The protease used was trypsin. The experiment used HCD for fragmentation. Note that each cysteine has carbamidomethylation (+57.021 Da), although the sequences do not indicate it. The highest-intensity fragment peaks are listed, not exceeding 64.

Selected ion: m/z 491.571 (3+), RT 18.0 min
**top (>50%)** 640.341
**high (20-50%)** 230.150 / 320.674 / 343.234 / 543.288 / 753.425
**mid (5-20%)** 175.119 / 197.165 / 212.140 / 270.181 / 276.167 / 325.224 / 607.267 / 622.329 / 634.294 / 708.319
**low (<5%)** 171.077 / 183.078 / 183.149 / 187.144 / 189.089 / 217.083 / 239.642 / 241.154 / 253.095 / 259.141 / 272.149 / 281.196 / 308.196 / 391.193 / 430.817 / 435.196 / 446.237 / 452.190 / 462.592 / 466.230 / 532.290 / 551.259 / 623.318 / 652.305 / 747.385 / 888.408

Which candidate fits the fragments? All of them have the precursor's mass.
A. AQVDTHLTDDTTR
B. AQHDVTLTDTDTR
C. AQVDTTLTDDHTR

B fits best. b and y ions with a match: 5 for A, 8 for B and 2 for C.

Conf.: 0.99
Fragment annotation: 175.119: y(1), 183.078: b(2)-17, 259.141: y(2)-17, 276.167: y(2), 391.193: y(3), 452.190: b(4), 551.259: b(5), 607.267: y(5), 634.294: b(6)-18, 652.305: b(6), 708.319: y(6), 747.385: b(7)-18
Probably mixed in: TKLPPGVDR (2+), giving 230.150: b(2), 343.234: b(3), 446.237: y(4), 543.288: y(5), 640.341: y(6), 753.425: y(7)